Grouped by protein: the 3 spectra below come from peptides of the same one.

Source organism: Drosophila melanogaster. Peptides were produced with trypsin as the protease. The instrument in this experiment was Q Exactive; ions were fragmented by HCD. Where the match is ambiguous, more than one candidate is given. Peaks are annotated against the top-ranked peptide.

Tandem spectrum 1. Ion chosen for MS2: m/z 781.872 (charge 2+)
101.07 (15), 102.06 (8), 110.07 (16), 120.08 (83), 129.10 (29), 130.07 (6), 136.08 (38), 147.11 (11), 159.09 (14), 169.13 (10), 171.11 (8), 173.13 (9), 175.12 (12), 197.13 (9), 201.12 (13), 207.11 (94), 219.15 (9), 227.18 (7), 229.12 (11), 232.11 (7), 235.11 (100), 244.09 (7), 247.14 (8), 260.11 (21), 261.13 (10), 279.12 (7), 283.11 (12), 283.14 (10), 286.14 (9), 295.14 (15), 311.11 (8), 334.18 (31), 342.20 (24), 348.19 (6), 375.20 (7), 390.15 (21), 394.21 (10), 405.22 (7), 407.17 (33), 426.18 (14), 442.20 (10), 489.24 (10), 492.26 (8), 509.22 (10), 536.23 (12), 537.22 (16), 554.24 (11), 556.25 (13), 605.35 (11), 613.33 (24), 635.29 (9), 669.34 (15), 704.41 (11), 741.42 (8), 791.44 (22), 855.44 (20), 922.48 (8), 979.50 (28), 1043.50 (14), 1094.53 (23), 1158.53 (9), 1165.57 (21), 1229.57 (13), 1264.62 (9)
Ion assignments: 175.12: y1, 556.25: y4, 669.34: y5, 855.44: y7, 1043.50: y9, 1158.53: y10, 1229.57: y11, 235.11: b2, 334.18: b3, 405.22: b4, 492.26: y4-CH4SO, 704.41: y6-CH4SO, 791.44: y7-CH4SO, 922.48: y8-CH4SO, 979.50: y9-CH4SO, 1094.53: y10-CH4SO, 1165.57: y11-CH4SO, 207.11: a2, 244.09: int. ADG, 286.14: int. VAD, 120.08: F immonium
Best hit: SFVADGMSVLSM[Oxidation]FR, probability 99%

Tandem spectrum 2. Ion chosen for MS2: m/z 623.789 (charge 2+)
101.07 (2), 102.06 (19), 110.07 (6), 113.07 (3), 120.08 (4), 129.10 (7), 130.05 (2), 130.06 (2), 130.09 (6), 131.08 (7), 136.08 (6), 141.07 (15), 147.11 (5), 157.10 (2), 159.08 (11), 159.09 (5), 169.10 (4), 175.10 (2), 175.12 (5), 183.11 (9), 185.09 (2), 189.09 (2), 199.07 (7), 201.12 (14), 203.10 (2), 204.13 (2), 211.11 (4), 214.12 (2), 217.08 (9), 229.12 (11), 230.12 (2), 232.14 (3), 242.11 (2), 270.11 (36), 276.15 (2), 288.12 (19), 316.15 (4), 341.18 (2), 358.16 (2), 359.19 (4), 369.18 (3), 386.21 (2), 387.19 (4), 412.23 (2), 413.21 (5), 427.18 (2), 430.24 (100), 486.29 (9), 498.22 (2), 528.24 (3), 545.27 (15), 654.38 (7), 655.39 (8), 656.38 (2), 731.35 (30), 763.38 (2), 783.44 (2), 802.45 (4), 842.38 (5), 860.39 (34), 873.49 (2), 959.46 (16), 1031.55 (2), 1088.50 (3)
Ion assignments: 175.12: y1, 232.14: y2, 430.24: y4, 545.27: y5, 731.35: y6, 860.39: y7, 959.46: y8, 1088.50: y9, 159.08: b2, 288.12: b3, 387.19: b4, 412.23: y4-H2O, 413.21: y4-NH3, 528.24: y5-NH3, 842.38: y7-H2O, 141.07: b2-H2O, 270.11: b3-H2O, 369.18: b4-H2O, 498.22: b5-H2O, 131.08: a2, 359.19: a4, 189.09: int. SE-CO, 199.07: int. SE-H2O, 201.12: int. EV-CO, 211.11: int. EV-H2O, 217.08: int. SE, 229.12: int. EV, 316.15: int. SEV, 358.16: int. EVE, 102.06: E immonium, 159.09: W immonium
Best hit: ASEVEWDPTGR, probability 99%

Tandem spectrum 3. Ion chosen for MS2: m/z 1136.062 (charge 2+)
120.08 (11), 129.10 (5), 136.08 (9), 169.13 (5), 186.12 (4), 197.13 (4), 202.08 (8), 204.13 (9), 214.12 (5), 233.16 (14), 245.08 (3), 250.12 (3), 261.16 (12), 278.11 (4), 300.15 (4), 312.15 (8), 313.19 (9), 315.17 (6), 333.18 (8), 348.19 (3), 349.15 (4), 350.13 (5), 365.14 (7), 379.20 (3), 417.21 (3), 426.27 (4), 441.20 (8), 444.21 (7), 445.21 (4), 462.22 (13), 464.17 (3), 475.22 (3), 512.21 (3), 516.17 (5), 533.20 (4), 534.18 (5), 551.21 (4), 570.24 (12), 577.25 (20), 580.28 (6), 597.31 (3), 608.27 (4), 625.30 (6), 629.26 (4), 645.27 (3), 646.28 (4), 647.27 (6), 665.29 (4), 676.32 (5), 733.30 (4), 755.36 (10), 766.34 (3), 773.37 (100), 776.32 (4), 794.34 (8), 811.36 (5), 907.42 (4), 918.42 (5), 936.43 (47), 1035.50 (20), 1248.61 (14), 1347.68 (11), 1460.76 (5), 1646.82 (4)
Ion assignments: 204.13: y2, 333.18: y3, 462.22: y4, 577.25: y5, 676.32: y6, 773.37: y7, 936.43: y8, 1035.50: y9, 1248.61: y11, 1347.68: y12, 1460.76: y13, 1646.82: y15, 261.16: b2, 348.19: b3, 625.30: b5, 811.36: b7, 129.10: y1-H2O, 186.12: y2-H2O, 315.17: y3-H2O, 444.21: y4-H2O, 755.36: y7-H2O, 918.42: y8-H2O, 445.21: b4-NH3, 608.27: b5-NH3, 665.29: b6-NH3, 794.34: b7-NH3, 907.42: b8-NH3, 233.16: a2, 597.31: a5, 169.13: int. PV-CO, 197.13: int. PV, 202.08: int. SN, 214.12: int. VN, 245.08: int. DE, 250.12: int. NY-CO, 278.11: int. NY, 300.15: int. GEI, 312.15: int. PVD, 313.19: int. VNV, 349.15: int. FSN, 350.13: int. YGE, 365.14: int. SNY, 426.27: int. IVNV, 441.20: int. PVDE, 475.22: int. YPVD, 512.21: int. FSNY, 570.24: int. PVDEE, 120.08: F immonium, 136.08: Y immonium
Best hit: LFSNYGEIVNVVYPVDEEGK, probability 99%

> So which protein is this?
Eukaryotic translation initiation factor 3 subunit B (eIF3b, Q0E940).

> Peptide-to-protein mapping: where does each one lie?
LFSNYGEIVNVVYPVDEEGK (82-101), SFVADGMSVLSMFR (289-302), ASEVEWDPTGR (535-545).

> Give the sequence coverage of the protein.
45/690 residues (7%).